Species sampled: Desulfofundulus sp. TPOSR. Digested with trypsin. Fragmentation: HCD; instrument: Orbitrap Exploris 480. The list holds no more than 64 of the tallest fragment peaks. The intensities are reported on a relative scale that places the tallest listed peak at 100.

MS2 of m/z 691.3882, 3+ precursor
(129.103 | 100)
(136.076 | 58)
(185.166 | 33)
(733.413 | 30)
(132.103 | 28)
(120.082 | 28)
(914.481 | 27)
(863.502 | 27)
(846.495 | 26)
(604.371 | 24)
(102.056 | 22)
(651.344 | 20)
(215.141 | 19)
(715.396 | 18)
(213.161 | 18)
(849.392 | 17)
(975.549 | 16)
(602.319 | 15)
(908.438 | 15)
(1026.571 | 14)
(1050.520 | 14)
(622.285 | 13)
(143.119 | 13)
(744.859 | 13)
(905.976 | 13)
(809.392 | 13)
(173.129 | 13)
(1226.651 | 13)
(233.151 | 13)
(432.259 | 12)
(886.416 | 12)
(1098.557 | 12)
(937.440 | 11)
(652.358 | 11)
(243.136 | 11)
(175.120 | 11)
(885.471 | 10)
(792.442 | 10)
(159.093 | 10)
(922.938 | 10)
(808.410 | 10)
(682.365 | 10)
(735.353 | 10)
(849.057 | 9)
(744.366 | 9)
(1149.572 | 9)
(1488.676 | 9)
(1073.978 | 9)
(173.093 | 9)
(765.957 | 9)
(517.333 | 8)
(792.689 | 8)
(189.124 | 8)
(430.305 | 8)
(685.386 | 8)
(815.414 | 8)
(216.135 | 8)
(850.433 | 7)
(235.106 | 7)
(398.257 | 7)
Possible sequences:
#1 VIKPPAGEAYAEIESSKGIL	very high, 99%
Mods: none
Elemental formula: C94H154N22O30
Monoisotopic mass: 2071.1201 Da
Protein: NADH-quinone oxidoreductase subunit D (nuoD, A0A1M6KVT4)
Residues the ladder does not order: V1-I2, K3-A9, K17-G18
Fragment ions:
(129.103 | 100) none
(136.076 | 58) Imm-Y
(185.166 | 33) a2
(733.413 | 30) y7
(132.103 | 28) y1
(120.082 | 28) none
(914.481 | 27) b18++
(863.502 | 27) b9
(846.495 | 26) y8
(604.371 | 24) y6
(102.056 | 22) Imm-E
(651.344 | 20) none
(215.141 | 19) EI-CO internal
(715.396 | 18) y7-H2O
(213.161 | 18) b2
(849.392 | 17) none
(975.549 | 16) y9
(602.319 | 15) none
(908.438 | 15) none
(1026.571 | 14) b10
(1050.520 | 14) none
(622.285 | 13) none
(143.119 | 13) none
(744.859 | 13) none
(905.976 | 13) b18-NH3++
(809.392 | 13) none
(173.129 | 13) none
(1226.651 | 13) b12
(233.151 | 13) none
(432.259 | 12) b9++
(886.416 | 12) none
(1098.557 | 12) none
(937.440 | 11) none
(652.358 | 11) none
(243.136 | 11) EI internal
(175.120 | 11) none
(885.471 | 10) none
(792.442 | 10) none
(159.093 | 10) none
(922.938 | 10) none
(808.410 | 10) none
(682.365 | 10) none
(735.353 | 10) none
(849.057 | 9) none
(744.366 | 9) none
(1149.572 | 9) none
(1488.676 | 9) none
(1073.978 | 9) none
(173.093 | 9) none
(765.957 | 9) none
(517.333 | 8) y5
(792.689 | 8) none
(189.124 | 8) none
(430.305 | 8) y4
(685.386 | 8) p-H2O+++
(815.414 | 8) none
(216.135 | 8) SK internal
(850.433 | 7) none
(235.106 | 7) none
(398.257 | 7) none